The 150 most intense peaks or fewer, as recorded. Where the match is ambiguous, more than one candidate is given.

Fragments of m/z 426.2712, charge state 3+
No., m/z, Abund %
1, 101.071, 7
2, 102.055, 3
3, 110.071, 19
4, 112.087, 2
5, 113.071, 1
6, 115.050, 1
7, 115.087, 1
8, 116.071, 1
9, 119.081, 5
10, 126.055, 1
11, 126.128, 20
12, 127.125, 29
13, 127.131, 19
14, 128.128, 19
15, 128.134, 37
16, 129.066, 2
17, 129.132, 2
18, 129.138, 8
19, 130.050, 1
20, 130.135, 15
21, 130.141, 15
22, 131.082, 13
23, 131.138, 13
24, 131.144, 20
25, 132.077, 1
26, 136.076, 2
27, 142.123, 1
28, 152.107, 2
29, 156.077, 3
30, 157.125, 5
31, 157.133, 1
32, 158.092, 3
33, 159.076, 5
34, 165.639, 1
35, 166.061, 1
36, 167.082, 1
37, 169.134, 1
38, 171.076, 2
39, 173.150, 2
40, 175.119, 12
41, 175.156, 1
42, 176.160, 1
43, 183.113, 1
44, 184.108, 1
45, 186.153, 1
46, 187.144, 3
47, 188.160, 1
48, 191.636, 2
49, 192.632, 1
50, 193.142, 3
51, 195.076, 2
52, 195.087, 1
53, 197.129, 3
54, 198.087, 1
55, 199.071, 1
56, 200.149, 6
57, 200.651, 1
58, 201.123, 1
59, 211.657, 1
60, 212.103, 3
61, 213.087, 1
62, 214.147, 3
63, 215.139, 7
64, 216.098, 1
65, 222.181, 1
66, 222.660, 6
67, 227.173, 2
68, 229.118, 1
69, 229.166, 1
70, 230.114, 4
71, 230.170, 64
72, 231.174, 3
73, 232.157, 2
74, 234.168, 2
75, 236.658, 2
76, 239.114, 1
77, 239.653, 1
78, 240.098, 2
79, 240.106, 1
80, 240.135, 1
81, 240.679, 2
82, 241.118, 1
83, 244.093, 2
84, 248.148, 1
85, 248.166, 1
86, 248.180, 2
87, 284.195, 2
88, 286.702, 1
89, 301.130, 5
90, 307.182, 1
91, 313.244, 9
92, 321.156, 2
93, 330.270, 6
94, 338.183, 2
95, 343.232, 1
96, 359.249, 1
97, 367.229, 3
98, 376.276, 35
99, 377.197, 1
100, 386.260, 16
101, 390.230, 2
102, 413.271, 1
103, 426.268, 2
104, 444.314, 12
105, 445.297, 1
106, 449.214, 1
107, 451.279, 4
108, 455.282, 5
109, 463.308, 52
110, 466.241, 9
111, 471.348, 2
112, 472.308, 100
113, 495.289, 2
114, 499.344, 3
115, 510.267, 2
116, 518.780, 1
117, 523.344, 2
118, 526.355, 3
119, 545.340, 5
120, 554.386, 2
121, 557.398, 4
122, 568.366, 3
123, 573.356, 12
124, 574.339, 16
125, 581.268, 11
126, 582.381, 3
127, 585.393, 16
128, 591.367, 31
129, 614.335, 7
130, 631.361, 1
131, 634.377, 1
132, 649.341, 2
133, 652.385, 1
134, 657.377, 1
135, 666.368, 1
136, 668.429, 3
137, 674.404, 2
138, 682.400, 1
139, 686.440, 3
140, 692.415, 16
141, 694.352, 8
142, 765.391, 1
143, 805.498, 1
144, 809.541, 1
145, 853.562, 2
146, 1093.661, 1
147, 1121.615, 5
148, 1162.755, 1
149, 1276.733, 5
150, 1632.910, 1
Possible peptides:
- NK(+229.16)LTQSK(+229.16) (confidence 0.99)
Modified residues: a TMT 6/10/11-plex tag on K2 and a TMT 6/10/11-plex tag on K7
Molecular formula: C50[13C]8H103N13[15N]2O16
Precursor mass error: +0.1 ppm
Bond coverage: 6 of 6
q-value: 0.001
Neutral mass: 1275.792 Da
Fragment matches: 376.276 y(1) +K(+229.16) | 463.308 y(2) +S | 232.157 y(2)^2 | 591.367 y(3) +Q | 692.415 y(4) +T | 805.498 y(5) +L | 1162.755 y(6) +K(+229.16) | 472.308 b(2) +NK(+229.16) | 236.658 b(2)^2 | 585.393 b(3) +L | 686.440 b(4) +T | 359.249 y(1)-17 | 445.297 y(2)-18 | 573.356 y(3)-18 | 574.339 y(3)-17 | 674.404 y(4)-18 | 455.282 b(2)-17 | 568.366 b(3)-17 | 284.195 b(3)-18^2 | 668.429 b(4)-18 | 444.314 a(2) | 557.398 a(3) | 426.268 precursor^3 | 187.144 int LT-28 | 197.129 int LT-18 | 198.087 int QS-18 | 212.103 int TQ-18 | 215.139 int LT | 216.098 int QS | 230.114 int TQ | 471.348 int K(+229.16)L | 101.071 imm(Q) | 230.170 cleaved tag | 126.128 reporter | 127.125 reporter | 127.131 reporter | 128.128 reporter | 128.134 reporter | 129.132 reporter | 129.138 reporter | 130.135 reporter | 130.141 reporter | 131.138 reporter | 131.144 reporter | 231.174 cleaved tag isotope

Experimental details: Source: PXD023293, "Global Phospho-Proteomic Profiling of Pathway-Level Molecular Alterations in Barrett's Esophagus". The sample originates from Homo sapiens. Conditions of this sample: material: esophageal biopsy; multiplexed: Barrett's esophagus, paired adjacent normal and non-Barrett's control biopsies. The protease here was trypsin. Mass spectrometer: Q Exactive HF-X. Note that fragments of known charge are reported as if singly charged.